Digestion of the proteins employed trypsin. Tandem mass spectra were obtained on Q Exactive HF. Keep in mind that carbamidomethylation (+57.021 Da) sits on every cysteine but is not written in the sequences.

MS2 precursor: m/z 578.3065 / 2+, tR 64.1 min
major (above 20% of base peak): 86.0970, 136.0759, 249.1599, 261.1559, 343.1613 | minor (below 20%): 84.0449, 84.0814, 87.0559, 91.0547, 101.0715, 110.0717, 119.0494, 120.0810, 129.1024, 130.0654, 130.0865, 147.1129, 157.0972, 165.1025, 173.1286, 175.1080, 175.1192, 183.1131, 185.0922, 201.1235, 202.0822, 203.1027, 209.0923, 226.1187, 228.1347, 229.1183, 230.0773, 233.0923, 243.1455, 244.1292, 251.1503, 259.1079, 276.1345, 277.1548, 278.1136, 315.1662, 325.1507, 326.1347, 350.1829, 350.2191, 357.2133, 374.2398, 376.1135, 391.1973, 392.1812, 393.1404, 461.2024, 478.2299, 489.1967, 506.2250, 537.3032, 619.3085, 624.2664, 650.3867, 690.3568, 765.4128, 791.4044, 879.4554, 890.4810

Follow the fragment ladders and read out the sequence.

With a charge of 2+, the precursor at m/z 578.3065 amounts to 1154.598 Da as a neutral molecule.

y series, reading in from the C-terminus, initial value water plus a proton (19.018):
y1 147.1129: +128.0951 = K
y2 261.1559: +114.0430 = N
y3 374.2398: +113.0839 = L/I
y4 537.3032: +163.0634 = Y
y5 650.3867: +113.0835 = L/I
y6 765.4128: +115.0261 = D
y7 879.4554: +114.0426 = N
Difference between MH+ and the last y ion: 276.15 = a gap consistent with L/I + Y

b ions read from the N-terminal end; the starting point is a proton (1.007):
b2 277.1548: +276.1475 = a gap consistent with L/I + Y
b3 391.1973: +114.0425 = N
b4 506.2250: +115.0277 = D
b5 619.3085: +113.0835 = L/I

From these steps alone: (276.1475 Da)NDLYLNK. Each L may be isoleucine.

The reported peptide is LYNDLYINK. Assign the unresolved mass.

- LY: calculated 276.147, observed 276.1475
Whole peptide: calculated 1154.597 Da, measured 1154.598.

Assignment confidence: 0.99
Marked peaks: 136.0759 Imm-Y | 86.0970 Imm-L/I | 249.1599 a2 | 343.1613 internal NDL | 261.1559 y2 | 129.1024 y1-H2O | 277.1548 b2 | 374.2398 y3 | 230.0773 internal ND | 506.2250 b4 | 147.1129 y1 | 393.1404 internal YND | 84.0814 Imm-K-NH3 | 130.0865 y1-NH3 | 537.3032 y4 | 244.1292 y2-NH3 | 392.1812 internal DLY | 879.4554 y7 | 229.1183 internal DL | 278.1136 internal YN | 650.3867 y5 | 489.1967 b4-NH3 | 478.2299 a4 | 201.1235 internal DL-CO | 87.0559 Imm-N | 228.1347 internal IN | 765.4128 y6 | 243.1455 y2-H2O | 391.1973 b3 | 357.2133 y3-NH3 | 202.0822 internal ND-CO | 619.3085 b5